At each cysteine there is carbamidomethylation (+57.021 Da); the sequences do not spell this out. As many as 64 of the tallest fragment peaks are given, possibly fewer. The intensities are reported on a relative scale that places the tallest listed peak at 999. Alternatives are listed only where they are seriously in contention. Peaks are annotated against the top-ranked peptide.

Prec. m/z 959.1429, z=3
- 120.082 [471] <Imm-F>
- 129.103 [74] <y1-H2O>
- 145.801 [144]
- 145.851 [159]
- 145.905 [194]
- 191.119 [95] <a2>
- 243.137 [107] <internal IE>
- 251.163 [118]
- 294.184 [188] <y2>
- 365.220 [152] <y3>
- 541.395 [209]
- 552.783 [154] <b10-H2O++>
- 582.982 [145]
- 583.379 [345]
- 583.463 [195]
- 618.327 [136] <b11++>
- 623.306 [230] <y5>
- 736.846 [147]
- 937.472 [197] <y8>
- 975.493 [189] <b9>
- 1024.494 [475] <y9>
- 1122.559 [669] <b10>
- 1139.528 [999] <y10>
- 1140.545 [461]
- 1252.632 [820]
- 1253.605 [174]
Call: AFAEKNNLSFIETSALDSTNVEEAFK, high, 90%
Modifications: none | Elemental formula: C127H195N31O45 | Mass error: +5.1 ppm | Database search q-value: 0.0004 | Protein match: Ras-related protein Rab-11B (RAB11B, Q15907) | Taxon: Homo sapiens | Precursor neutral mass: 2874.407 Da | Residues the ladder does not order: A1-S9, E12-L16, T19-V21, F25-K26

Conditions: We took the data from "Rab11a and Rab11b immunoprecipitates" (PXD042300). The analysed material came from Homo sapiens. The sample: strain: HEK293T; material: cell lysate immunoprecipitate; genotype: transient overexpression of 3xFLAG-RAB11B; treatment: pull-down bait: FLAG-RAB11B; extract: anti-FLAG M2 immunoprecipitate, SDS-PAGE in-gel trypsin digest. Cleavage enzyme: trypsin. Acquisition details: instrument Q Exactive HF, fragmentation HCD.